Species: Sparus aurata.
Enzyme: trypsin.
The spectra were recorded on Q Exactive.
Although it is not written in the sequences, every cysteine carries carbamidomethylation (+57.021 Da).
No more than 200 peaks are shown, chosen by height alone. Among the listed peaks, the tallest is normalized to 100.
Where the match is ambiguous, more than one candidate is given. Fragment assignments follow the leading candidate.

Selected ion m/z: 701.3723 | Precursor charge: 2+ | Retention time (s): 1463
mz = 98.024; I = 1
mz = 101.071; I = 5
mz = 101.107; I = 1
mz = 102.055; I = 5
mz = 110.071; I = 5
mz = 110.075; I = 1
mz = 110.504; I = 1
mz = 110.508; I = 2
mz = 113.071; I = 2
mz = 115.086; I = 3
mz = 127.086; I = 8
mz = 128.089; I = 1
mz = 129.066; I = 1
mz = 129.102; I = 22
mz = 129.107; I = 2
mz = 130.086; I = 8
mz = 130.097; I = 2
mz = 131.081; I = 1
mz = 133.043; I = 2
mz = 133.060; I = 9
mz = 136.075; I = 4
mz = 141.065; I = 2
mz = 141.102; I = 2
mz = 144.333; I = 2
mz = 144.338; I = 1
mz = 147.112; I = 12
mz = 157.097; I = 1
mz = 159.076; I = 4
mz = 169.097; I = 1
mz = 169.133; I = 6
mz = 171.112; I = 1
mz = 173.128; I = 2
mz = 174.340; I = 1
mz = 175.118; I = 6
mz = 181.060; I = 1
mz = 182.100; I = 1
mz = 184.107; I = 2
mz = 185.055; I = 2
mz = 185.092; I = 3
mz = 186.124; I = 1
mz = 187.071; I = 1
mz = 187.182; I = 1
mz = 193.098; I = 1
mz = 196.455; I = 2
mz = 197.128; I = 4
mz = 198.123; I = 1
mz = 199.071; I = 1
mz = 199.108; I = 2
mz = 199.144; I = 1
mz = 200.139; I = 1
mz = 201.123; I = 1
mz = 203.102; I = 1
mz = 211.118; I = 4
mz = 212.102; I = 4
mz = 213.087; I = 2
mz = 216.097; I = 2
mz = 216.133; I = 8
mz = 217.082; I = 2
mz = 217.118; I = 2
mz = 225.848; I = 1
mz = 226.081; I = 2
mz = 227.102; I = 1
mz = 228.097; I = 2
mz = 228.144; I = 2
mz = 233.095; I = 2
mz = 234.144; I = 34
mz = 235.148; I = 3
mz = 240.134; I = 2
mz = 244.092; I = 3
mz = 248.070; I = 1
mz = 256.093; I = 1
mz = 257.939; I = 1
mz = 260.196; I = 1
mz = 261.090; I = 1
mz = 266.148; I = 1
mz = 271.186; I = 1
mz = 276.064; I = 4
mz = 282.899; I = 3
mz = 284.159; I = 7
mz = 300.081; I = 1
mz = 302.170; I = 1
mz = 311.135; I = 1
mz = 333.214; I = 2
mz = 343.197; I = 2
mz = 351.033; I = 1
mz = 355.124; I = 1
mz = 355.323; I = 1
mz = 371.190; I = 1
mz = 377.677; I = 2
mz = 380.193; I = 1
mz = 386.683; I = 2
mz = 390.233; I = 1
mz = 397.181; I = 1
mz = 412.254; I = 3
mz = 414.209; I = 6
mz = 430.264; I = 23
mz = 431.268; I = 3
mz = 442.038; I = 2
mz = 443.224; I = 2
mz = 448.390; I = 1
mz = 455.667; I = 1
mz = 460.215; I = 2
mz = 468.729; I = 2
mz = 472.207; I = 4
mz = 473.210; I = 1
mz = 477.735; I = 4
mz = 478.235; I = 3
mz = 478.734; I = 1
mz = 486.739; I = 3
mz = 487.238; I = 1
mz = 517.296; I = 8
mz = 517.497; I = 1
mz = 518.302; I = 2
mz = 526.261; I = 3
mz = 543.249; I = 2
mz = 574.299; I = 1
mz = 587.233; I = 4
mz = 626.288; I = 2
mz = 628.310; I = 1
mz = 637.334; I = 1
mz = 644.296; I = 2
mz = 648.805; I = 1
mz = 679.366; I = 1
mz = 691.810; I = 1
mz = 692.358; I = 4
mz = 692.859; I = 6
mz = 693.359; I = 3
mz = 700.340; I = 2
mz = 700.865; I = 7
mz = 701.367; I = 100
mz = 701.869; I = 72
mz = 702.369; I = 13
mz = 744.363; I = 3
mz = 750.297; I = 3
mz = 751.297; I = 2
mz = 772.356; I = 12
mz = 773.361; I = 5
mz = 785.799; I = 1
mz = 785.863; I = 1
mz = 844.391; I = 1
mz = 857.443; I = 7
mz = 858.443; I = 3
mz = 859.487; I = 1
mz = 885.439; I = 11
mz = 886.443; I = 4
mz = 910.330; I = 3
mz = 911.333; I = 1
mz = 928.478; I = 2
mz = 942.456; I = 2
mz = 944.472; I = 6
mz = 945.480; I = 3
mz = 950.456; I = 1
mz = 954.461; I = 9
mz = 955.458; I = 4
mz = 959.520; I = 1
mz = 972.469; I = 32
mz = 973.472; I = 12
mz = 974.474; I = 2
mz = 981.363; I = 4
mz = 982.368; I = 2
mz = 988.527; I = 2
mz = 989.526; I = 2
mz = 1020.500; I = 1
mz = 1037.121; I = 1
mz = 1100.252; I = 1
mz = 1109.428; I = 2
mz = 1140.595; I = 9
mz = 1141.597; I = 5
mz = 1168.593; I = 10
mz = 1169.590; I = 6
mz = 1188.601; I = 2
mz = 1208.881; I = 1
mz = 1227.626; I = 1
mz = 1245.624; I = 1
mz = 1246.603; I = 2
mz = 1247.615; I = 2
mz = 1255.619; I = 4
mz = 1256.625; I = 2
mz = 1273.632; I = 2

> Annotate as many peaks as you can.
y1 = 147.112 | y2 = 234.144 | y3 = 333.214 | y4 = 430.264 | y5 = 517.296 | y8 = 859.487 | y9 = 988.527 | b2 = 228.144 | b4 = 414.209 | b5 = 543.249 | b6 = 644.296 | b7 = 772.356 | b7^2 = 386.683 | b8 = 885.439 | b8^2 = 443.224 | b9 = 972.469 | b9^2 = 486.739 | b11 = 1168.593 | b12 = 1255.619 | b12^2 = 628.310 | y1-H2O = 129.102 | y1-NH3 = 130.086 | y2-H2O = 216.133 | y2-NH3 = 217.118 | y4-H2O = 412.254 | b2-NH3 = 211.118 | b4-NH3 = 397.181 | b6-H2O = 626.288 | b7-H2O^2 = 377.677 | b9-H2O = 954.461 | b9-H2O^2 = 477.735 | b10-H2O^2 = 526.261 | a3 = 271.186 | a7 = 744.363 | a8 = 857.443 | a9 = 944.472 | a11 = 1140.595 | a12 = 1227.626 | parent-H2O^2 = 692.358 | parent-NH3^2 = 692.859 | parent^2 = 701.367 | internal SP-CO = 157.097 | internal AD-CO = 159.076 | internal PV-CO = 169.133 | internal LS-CO = 173.128 | internal SP = 185.092 | internal AD = 187.071 | internal PV = 197.128 | internal LS = 201.123 | internal SPV-H2O = 266.148 | internal SPV = 284.159 | internal TQL = 343.197 | internal SPVS = 371.190 | immonium Q = 101.071 | immonium K = 101.107 | immonium E = 102.055 | y2 isotope = 235.148 | y4 isotope = 431.268 | b9-H2O^2 isotope = 478.235 | b9-H2O^2 2nd isotope = 478.734 | b9^2 isotope = 487.238 | y5 isotope = 518.302 | parent-NH3^2 isotope = 693.359 | parent^2 isotope = 701.869 | parent^2 2nd isotope = 702.369 | b7 isotope = 773.361 | a8 isotope = 858.443 | b8 isotope = 886.443 | a9 isotope = 945.480 | b9-H2O isotope = 955.458 | b9 isotope = 973.472 | b9 2nd isotope = 974.474 | y9 isotope = 989.526 | a11 isotope = 1141.597 | b11 isotope = 1169.590 | b12 isotope = 1256.625

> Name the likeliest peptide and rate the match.
ARADETQLSPVSK
Confidence: almost certain
Alternatives: nothing close

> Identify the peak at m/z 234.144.
m/z 234.144 = y2; the last 2 residues (SK), charge 1+.

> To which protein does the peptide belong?
Plectin b (LOC115567390, A0A671WSJ2), residues 610 to 622.

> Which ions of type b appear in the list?
b2, b4, b5, b6, b7, b8, b9, b11 and b12.

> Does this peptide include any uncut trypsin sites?
Missed cleavages: 1; C-terminal to R2.